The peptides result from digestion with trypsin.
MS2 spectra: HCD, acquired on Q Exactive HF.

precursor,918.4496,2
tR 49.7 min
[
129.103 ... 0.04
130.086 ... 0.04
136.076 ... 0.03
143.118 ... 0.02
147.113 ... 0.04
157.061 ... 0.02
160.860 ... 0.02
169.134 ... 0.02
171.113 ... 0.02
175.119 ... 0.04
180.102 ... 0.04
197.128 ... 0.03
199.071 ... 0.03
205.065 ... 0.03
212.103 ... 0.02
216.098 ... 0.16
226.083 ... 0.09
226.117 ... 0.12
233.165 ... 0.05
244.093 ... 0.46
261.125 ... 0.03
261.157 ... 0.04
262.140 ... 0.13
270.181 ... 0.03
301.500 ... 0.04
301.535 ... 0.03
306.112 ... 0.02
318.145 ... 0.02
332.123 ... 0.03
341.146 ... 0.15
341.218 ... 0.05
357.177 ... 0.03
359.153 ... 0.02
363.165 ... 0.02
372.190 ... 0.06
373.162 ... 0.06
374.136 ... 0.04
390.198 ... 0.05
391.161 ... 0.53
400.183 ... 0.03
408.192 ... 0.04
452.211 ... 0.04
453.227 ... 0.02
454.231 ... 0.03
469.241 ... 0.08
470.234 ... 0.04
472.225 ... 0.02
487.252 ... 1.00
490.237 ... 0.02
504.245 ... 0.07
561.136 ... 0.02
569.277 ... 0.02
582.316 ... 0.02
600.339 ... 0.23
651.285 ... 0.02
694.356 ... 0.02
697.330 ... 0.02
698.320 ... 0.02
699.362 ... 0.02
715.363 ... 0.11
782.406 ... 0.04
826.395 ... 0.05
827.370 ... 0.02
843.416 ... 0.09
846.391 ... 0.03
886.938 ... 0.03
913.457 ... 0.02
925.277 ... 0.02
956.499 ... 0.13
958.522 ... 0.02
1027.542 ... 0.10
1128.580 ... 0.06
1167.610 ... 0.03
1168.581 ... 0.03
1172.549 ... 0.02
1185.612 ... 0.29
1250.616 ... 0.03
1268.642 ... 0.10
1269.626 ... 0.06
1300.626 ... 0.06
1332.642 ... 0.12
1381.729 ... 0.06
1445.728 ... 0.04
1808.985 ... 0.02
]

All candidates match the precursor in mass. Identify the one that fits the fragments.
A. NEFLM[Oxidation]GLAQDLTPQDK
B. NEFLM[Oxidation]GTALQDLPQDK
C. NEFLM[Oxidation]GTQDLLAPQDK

B
Matches (b and y ions) = 12 for A, 17 for B and 13 for C.

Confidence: 99%
Ions assigned:
- 129.103: y_1-H2O
- 130.086: y_1-NH3
- 147.113: y_1
- 205.065: int(M[Oxidation]G)
- 216.098: a_2
- 226.083: b_2-H2O
- 226.117: int(PQ)
- 244.093: b_2
- 261.125: int(LM[Oxidation])
- 262.140: y_2
- 306.112: int(M[Oxidation]GT)
- 341.146: int(PQD)
- 357.177: int(LQD)
- 363.165: a_3
- 372.190: y_3-H2O
- 374.136: b_3-NH3
- 390.198: y_3
- 391.161: b_3
- 408.192: int(FLM[Oxidation])
- 454.231: int(QDLP)
- 469.241: y_4-H2O
- 487.252: y_4
- 504.245: b_4
- 600.339: y_5
- 651.285: b_5
- 715.363: y_6
- 826.395: y_7-NH3
- 843.416: y_7
- 956.499: y_8
- 1027.542: y_9
- 1128.580: y_10
- 1167.610: y_11-H2O
- 1168.581: y_11-NH3
- 1185.612: y_11
- 1268.642: y_12-CH4SO
- 1332.642: y_12
- 1381.729: y_13-CH4SO
- 1445.728: y_13